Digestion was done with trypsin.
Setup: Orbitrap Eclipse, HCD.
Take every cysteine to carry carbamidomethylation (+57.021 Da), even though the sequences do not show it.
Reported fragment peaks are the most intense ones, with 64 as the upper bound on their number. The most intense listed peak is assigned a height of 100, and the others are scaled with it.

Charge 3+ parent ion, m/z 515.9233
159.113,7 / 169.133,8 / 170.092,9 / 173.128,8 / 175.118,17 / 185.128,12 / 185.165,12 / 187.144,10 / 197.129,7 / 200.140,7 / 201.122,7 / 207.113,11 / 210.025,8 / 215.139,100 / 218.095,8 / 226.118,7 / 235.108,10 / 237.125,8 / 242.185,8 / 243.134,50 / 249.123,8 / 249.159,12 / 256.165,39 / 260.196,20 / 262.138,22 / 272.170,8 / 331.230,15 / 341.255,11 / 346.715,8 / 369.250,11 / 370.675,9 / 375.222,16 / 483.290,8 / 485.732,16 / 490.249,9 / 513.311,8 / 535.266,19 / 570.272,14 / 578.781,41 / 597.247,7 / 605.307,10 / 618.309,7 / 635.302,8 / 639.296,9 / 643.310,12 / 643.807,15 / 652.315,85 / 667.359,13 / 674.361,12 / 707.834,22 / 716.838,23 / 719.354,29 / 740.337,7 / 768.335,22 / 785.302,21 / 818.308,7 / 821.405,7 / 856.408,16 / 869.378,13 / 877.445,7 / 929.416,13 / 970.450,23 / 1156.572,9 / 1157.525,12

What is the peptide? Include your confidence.
LEFSVNHTQDLDK - 99%

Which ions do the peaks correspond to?
internal FS-CO	207.113
a2	215.139
internal FS	235.108
b2	243.134
y2	262.138
y3	375.222
y8^2+	485.732
y4	490.249
y9^2+	535.266
y10-NH3^2+	570.272
y10^2+	578.781
y5	618.309
y11-H2O^2+	643.310
y11-NH3^2+	643.807
y11^2+	652.315
y12-H2O^2+	707.834
y12^2+	716.838
y6	719.354
y7	856.408
y8	970.450

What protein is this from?
NIF3-like protein 1 (Nif3l1, G3HUK8), residues 198 to 210; the same sequence is also encoded elsewhere (other genes: 1).

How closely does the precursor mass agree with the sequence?
A theoretical m/z of 515.9230 puts the error at +0.6 ppm.

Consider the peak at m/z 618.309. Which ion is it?
The ion at m/z 618.309 is y5, corresponding to the last 5 residues (QDLDK), charge 1+.

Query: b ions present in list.
b2.